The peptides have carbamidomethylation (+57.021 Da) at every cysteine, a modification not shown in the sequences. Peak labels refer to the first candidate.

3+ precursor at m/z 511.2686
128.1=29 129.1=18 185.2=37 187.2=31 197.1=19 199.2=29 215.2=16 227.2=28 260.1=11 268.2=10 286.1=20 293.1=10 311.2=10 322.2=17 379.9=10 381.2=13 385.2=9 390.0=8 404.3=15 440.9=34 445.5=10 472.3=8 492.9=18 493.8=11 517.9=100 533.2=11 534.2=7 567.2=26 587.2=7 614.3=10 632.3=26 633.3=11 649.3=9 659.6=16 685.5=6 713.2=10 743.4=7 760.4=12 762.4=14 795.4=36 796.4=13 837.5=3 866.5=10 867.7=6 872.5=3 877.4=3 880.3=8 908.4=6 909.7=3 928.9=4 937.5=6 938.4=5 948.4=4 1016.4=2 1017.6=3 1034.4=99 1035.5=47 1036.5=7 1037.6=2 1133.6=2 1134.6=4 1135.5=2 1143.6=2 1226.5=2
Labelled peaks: 322.2 y2 +FR | 614.3 y4 +YE | 743.4 y5 +E | 880.3 y6 +H | 440.9 y6²⁺ | 937.5 y7 +G | 1034.4 y8 +P | 517.9 y8²⁺ | 1133.6 y9 +V | 567.2 y9²⁺ | 659.6 y11²⁺ +AL | 215.2 b2 +IT | 286.1 b3 +A | 1016.4 y8-H2O | 197.1 b2-H2O | 268.2 b3-H2O | 381.2 b4-H2O | 187.2 a2 | 1035.5 y8 13C
Likeliest peptide: ITALVPGHEYEFR, 99%
Modified residues: none | Elemental formula: C71H106N18O20 | Mass error: +0.6 ppm | Explained intensity: 50% | From protein: Titin isoform X1 (ttn.1, A0AC58GHJ4) | Species: Danio rerio | Residues the ladder does not order: I1-T2, Y10-E11, F12-R13

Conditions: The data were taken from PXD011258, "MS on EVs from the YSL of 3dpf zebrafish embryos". Sample source (organism): Danio rerio. Experimental condition: material: extracellular vesicles. The digesting enzyme was trypsin. Fragmentation was carried out by HCD, with LTQ Orbitrap as the instrument. Fragments were measured at unit resolution, so match them within 0.5 m/z.